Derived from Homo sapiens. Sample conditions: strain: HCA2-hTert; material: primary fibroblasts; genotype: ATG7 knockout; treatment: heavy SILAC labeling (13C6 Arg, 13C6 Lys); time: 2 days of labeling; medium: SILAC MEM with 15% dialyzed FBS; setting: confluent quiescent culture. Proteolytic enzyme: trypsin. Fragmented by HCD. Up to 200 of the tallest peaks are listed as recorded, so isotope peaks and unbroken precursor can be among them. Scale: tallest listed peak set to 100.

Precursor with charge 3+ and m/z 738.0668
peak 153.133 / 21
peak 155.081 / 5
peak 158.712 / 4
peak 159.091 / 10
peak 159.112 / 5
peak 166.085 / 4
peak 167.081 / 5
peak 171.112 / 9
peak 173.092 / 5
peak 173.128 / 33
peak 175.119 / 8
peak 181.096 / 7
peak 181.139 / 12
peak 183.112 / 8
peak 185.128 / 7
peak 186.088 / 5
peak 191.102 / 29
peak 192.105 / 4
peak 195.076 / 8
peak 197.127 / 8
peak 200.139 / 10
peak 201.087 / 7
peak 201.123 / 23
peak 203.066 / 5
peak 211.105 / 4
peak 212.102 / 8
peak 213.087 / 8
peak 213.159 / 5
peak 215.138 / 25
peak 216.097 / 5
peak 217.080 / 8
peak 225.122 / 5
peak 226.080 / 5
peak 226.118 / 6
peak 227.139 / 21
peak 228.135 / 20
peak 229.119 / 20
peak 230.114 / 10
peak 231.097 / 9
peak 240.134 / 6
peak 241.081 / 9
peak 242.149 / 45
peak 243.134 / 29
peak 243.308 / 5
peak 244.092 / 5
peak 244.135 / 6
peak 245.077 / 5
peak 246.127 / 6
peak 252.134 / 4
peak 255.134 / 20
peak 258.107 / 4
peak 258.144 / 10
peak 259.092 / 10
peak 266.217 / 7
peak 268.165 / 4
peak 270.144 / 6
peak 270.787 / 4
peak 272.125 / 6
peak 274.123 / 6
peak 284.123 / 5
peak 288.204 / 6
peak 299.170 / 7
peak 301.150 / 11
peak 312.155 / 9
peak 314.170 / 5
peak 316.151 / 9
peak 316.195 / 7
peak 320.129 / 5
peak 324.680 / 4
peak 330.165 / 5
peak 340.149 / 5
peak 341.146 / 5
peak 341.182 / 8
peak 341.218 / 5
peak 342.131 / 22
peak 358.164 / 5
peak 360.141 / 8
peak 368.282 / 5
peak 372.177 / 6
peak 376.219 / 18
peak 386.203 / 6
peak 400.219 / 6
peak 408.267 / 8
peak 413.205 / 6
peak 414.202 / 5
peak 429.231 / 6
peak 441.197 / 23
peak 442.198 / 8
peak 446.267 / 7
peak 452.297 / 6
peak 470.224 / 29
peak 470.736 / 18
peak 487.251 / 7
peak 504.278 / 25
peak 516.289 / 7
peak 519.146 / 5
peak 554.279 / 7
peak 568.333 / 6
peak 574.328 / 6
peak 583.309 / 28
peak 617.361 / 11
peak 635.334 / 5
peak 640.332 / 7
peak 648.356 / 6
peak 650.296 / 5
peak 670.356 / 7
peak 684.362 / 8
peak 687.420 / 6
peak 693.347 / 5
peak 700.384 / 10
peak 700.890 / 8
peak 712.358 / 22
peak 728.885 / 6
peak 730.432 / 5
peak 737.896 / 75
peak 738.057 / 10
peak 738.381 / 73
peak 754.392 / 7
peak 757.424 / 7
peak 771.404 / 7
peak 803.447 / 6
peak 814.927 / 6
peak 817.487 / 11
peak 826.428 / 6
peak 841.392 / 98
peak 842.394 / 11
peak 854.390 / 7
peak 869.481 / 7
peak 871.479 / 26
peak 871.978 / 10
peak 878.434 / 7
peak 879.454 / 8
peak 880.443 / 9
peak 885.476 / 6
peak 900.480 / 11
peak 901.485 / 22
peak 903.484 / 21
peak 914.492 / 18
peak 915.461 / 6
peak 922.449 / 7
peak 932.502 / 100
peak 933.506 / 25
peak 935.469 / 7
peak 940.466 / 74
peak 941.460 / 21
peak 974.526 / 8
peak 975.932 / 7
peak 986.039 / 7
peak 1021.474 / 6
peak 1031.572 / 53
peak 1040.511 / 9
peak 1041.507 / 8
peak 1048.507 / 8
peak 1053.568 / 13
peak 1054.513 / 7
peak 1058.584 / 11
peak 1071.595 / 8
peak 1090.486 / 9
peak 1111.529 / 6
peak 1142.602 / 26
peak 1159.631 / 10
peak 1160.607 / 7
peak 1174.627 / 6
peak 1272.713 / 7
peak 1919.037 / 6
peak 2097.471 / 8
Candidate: PTAAELEEVLQVN(deam)SLIQTQK, probable
Elemental formula: C96H162N24O35
Theoretical neutral mass: 2211.1634 Da
Precursor error: +6.8 ppm
Explained intensity: 48%
From protein: Extended synaptotagmin-1 (ESYT1, Q9BSJ8)
Protein positions: 772-791
Neutral mass: 2211.179 Da
Order not fixed by the main ion series: P1-A3, N13-L15, T18-K20
Marked peaks:
155.08,int TA-H2O
171.11,a2
173.09,int TA
173.13,int SL-CO
181.10,b2-H2O
183.11,int SL-H2O
200.14,int QV-CO
201.09,int AE
201.12,int SL
203.07,int N(deam)S
212.10,int QT-H2O
213.16,int VL
215.14,int EL-CO
225.12,int EL-H2O
228.14,int QV
229.12,int EV
230.11,int QT
231.10,int EE-CO
241.08,int EE-H2O
242.15,a3
243.13,int EL
244.14,int EL iso1
252.13,b3-H2O
258.14,y2-NH3
259.09,int EE
270.14,b3
272.13,int AAE
314.17,int AEL
316.15,int N(deam)SL
341.18,b4
341.22,int VLQ
372.18,int ELE
376.22,y3
429.23,int N(deam)SLI
470.22,b5
487.25,y4-NH3
504.28,y4
516.29,y9 2+
583.31,b6
617.36,y5
712.36,b7
738.06,p 3+
841.39,b8
842.39,b8 iso1
914.49,y8-H2O
922.45,b9-H2O
932.50,y8
933.51,y8 iso1
940.47,b9
1031.57,y9
1142.60,y10-NH3
1159.63,y10
1272.71,y11